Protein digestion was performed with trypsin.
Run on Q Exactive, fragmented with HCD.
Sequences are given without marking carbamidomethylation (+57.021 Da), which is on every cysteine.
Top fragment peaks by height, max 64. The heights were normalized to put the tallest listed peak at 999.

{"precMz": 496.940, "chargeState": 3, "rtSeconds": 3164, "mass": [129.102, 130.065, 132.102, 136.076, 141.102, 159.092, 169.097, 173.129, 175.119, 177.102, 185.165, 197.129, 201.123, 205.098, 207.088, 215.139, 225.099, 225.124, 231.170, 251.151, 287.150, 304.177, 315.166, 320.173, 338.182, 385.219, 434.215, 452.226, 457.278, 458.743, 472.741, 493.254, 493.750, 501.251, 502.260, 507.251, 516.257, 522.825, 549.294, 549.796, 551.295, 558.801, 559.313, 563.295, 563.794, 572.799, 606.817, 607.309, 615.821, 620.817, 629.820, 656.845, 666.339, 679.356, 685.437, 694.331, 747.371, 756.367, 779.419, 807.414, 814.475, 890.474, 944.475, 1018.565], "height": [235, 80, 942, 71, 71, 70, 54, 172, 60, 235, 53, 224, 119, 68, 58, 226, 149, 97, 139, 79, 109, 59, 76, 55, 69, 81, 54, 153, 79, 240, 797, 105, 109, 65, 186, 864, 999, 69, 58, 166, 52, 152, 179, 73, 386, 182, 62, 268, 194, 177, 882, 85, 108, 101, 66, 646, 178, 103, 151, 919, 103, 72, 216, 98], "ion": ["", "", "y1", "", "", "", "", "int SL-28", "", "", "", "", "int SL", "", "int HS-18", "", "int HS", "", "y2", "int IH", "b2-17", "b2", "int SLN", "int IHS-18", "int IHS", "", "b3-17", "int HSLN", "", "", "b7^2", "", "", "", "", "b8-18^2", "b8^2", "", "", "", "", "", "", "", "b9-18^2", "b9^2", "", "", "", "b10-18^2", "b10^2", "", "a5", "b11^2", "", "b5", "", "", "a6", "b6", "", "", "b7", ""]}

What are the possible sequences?
FRFNEIHSLNVL
How sure: 99%

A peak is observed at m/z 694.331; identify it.
The signal at m/z 694.331 is annotated b5: the first 5 residues (FRFNE), charge 1+.